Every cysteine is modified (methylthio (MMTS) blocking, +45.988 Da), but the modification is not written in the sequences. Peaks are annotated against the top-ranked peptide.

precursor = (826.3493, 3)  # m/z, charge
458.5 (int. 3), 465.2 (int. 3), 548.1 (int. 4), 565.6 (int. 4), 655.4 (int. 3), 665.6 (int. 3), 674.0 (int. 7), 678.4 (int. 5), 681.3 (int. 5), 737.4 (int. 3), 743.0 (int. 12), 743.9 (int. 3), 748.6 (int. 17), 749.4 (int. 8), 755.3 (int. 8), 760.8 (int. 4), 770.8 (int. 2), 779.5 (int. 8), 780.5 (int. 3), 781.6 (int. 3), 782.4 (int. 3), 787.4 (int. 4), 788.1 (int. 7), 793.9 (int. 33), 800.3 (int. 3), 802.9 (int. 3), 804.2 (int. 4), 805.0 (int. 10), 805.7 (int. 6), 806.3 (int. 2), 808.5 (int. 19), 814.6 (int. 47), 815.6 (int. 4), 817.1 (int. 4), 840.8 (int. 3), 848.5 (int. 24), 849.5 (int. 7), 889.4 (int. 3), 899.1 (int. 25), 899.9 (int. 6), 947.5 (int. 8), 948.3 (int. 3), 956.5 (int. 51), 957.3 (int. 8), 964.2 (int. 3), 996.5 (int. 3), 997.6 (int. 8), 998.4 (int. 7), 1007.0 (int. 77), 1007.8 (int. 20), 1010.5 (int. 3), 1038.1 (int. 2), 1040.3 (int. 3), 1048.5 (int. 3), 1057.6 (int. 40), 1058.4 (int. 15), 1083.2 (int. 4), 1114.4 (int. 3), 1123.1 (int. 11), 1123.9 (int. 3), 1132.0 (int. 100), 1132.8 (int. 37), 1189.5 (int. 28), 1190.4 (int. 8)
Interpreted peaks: 465.2 [b4], 678.4 [y6], 681.3 [b6], 743.0 [b13²⁺], 748.6 [y13²⁺], 779.5 [y7], 780.5 [y7 M+1], 800.3 [b14²⁺], 805.0 [y14²⁺], 848.5 [y15²⁺], 899.1 [y16²⁺], 956.5 [y17²⁺], 1007.0 [y18²⁺], 1010.5 [b18²⁺], 1057.6 [y19²⁺], 1123.1 [y20-H2O²⁺], 1132.0 [y20²⁺], 1189.5 [y21²⁺]
Best hit: VDCTTDTSLCSEHDVTGYPTLK (confidence 99%)
Formula: C101H161N25O39S4 | Monoisotopic mass: 2476.0266 Da | Error: -0.2 ppm | Matched intensity: 55% | Bonds covered: 14 of 21 | Measured neutral mass: 2476.026 Da | Order taken from the database: C10-H13, G17-Y18, P19-K22

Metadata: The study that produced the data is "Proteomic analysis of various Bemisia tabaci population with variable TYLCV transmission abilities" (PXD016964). Sampled organism(s): Bemisia tabaci. Experimental condition: material: whole adult insects; medium: cotton seedlings. Cleavage enzyme: trypsin. Spectra from LTQ Orbitrap Velos. Fragment tolerance: 0.5 m/z.